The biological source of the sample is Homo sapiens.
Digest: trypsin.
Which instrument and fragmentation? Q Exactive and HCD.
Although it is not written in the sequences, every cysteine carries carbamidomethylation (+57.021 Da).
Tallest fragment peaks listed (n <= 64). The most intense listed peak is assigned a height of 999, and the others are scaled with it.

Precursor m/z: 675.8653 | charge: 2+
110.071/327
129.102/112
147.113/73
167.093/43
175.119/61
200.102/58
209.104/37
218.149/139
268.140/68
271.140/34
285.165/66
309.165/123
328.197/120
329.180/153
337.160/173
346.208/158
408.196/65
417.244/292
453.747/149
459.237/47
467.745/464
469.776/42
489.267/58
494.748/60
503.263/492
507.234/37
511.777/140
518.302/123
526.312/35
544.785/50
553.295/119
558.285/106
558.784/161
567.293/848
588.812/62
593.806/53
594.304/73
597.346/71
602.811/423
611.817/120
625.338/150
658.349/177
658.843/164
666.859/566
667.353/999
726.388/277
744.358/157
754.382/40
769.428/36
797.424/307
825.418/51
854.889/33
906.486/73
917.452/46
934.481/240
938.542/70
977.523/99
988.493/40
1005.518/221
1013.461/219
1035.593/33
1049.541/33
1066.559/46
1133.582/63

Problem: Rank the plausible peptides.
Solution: QRQLAEAHAQAK
Match probability: 0.99
Other possibilities: -

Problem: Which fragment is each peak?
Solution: 110.071 imm H | 129.102 y1-H2O | 147.113 y1 | 200.102 internal-AQ | 209.104 internal-AH | 218.149 y2 | 268.140 b2-NH3 | 271.140 internal-AQA | 285.165 b2 | 328.197 y3-H2O | 329.180 y3-NH3 | 337.160 internal-HAQ | 346.208 y3 | 408.196 internal-AHAQ | 417.244 y4 | 467.745 b8++ | 494.748 b9-NH3++ | 503.263 b9++ | 526.312 b4 | 558.285 b10-H2O++ | 558.784 b10-NH3++ | 567.293 b10++ | 593.806 b11-H2O++ | 594.304 b11-H2O++ isotope | 597.346 b5 | 602.811 b11++ | 625.338 y6 | 666.859 precursor-H2O++ | 667.353 precursor-NH3++ | 726.388 b6 | 754.382 y7 | 769.428 a7 | 797.424 b7 | 825.418 y8 | 906.486 a8 | 917.452 b8-NH3 | 934.481 b8 | 977.523 a9 | 988.493 b9-NH3 | 1005.518 b9 | 1049.541 y10-NH3 | 1066.559 y10 | 1133.582 b10

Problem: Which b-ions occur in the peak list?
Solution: b2, b4, b5, b6, b7, b8, b9, b10 and b11.

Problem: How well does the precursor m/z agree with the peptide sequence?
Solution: The theoretical value, m/z 675.8655, yields a relative error of -0.3 ppm.

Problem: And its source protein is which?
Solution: Plectin (PLEC, Q15149), residues 1509 to 1520.